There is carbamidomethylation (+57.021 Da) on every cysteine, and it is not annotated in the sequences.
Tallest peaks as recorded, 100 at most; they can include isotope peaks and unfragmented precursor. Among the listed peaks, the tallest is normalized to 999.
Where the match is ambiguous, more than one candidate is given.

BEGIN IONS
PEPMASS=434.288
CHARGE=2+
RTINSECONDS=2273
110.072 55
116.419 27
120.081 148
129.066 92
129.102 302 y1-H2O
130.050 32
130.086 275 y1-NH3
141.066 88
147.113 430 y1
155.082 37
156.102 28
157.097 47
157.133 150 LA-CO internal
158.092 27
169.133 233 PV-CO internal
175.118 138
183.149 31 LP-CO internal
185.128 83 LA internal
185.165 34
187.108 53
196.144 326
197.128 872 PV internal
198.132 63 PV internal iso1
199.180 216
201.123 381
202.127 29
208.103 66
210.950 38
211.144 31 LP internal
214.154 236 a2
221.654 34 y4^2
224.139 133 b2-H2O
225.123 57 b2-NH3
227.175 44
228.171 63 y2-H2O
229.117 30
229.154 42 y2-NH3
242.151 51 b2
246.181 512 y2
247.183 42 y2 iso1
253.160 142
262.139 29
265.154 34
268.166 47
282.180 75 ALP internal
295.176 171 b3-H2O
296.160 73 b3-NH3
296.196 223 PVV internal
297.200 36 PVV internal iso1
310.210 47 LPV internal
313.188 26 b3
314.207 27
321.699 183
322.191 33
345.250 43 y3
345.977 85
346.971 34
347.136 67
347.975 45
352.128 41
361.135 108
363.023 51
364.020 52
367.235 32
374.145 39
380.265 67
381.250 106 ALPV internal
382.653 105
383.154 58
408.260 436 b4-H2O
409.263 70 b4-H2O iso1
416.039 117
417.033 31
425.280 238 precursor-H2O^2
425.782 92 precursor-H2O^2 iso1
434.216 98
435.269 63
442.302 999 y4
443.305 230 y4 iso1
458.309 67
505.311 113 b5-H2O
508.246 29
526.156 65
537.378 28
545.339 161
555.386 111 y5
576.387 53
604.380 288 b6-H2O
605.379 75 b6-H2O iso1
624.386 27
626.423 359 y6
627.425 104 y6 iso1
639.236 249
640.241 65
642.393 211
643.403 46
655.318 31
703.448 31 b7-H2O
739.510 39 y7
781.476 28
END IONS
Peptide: QLALPVVK, confident, 99%
Modified residues: none
Formula: C41H74N10O10
Neutral mass: 866.561 Da
Stretches of unproven order: none

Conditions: Protein digestion was performed with trypsin. For these measurements the instrument was Q Exactive and fragmentation was done by HCD.